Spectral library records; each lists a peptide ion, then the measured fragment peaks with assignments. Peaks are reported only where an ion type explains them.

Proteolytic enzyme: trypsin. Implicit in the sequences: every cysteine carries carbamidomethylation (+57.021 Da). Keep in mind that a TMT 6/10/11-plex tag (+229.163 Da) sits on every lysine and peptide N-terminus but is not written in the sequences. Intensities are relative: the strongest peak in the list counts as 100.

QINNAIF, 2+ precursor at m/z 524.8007
120.079	42	imm F
166.084	17	y1
229.093	3	internal NN
230.170	9	tag ion
330.231	4	a1
350.202	5	y3
358.227	33	b1
443.314	8	a2
454.282	4	b2-NH3
471.311	30	b2
557.361	4	a3
585.355	62	b3
671.401	21	a4
682.370	10	b4-NH3
699.396	100	b4
742.439	29	a5
753.414	4	b5-NH3
770.431	70	b5
883.511	6	b6
Chance of being right: 0.98